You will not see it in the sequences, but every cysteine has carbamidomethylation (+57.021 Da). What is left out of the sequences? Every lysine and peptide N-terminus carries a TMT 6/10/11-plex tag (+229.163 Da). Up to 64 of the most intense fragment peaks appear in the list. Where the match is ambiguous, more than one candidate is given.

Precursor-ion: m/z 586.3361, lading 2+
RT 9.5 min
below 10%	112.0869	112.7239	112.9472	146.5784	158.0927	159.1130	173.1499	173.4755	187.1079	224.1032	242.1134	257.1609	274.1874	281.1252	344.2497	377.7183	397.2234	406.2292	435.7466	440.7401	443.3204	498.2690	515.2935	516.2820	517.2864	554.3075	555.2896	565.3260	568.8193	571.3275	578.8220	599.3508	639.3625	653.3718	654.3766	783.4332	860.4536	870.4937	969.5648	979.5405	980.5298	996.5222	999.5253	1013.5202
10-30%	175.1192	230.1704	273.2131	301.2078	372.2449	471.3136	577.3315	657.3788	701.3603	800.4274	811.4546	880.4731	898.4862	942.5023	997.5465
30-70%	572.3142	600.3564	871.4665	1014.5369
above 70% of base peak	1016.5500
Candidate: AAVEGPGSVR (0.99)
PTMs: only the fixed ones
Monoisotopic mass: 1170.6560 Da
Share of listed intensity explained: 63%
Backbone bonds with an ion: 8 of 9
Protein's organism: Chlamydomonas reinhardtii
Measured neutral mass: 1170.658 Da
Stretches of unproven order: P6-G7
Fragment matches: 572.3142 y_6; 600.3564 b_4; 871.4665 y_9; 657.3788 b_5; 175.1192 y_1; 230.1704 intact tag; 898.4862 b_8; 471.3136 b_3; 301.2078 b_1; 372.2449 b_2; 800.4274 y_8; 701.3603 y_7; 577.3315 p-H2O²⁺; 811.4546 b_7; 997.5465 b_9; 273.2131 a_1; 880.4731 b_8-H2O; 555.2896 y_6-NH3; 870.4937 a_8; 257.1609 y_2-NH3; 498.2690 y_5-NH3; 515.2935 y_5; 158.0927 y_1-NH3; 969.5648 a_9; 344.2497 a_2; 443.3204 a_3; 979.5405 b_9-H2O; 274.1874 y_2; 224.1032 int(PGS-H2O); 639.3625 b_5-H2O; 187.1079 int(SV); 242.1134 int(PGS); 554.3075 y_6-H2O; 112.0869 imm. R-NH3; 159.1130 int(SV-CO)

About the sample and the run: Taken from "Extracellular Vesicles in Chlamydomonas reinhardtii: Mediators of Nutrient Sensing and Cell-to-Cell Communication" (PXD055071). The sample material stems from Chlamydomonas reinhardtii. The sample: material: extracellular vesicles from culture medium. Digest: trypsin. Spectra were recorded on Orbitrap Fusion using HCD fragmentation.